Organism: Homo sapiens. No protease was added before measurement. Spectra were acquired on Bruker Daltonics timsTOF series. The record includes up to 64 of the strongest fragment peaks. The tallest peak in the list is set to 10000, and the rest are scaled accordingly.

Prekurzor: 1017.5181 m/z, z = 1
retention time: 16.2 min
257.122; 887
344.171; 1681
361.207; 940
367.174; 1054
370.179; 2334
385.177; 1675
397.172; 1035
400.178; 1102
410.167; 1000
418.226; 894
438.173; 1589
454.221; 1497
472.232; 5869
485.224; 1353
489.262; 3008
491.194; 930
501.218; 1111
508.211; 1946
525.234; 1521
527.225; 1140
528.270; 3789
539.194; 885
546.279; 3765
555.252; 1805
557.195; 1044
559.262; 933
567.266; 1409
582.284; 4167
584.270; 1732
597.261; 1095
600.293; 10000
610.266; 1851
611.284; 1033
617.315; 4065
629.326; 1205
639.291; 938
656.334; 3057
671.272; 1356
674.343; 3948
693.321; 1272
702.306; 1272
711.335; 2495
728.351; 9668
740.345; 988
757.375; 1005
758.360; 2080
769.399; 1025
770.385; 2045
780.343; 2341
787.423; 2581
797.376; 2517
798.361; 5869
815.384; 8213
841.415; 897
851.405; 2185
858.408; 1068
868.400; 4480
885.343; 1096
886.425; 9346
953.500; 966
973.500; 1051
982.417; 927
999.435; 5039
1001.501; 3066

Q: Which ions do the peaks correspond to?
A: y(4) 418.23, y(5) 546.28, y(6) 674.34, y(7) 787.42, b(3) 344.17, b(4) 472.23, b(5) 600.29, b(6) 728.35, b(7) 815.38, b(8) 886.43, y(5)-H2O 528.27, y(6)-H2O 656.33, y(7)-H2O 769.40, y(7)-NH3 770.39, b(4)-H2O 454.22, b(5)-H2O 582.28, b(6)-NH3 711.34, b(7)-H2O 797.38, b(7)-NH3 798.36, b(8)-H2O 868.40, int. QQ 257.12, int. QQQ 385.18

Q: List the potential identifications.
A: TEIQQQSAL (firm, 99%)

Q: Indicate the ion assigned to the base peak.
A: At m/z 600.293: b(5), corresponding to the first 5 residues (TEIQQ), charge 1+.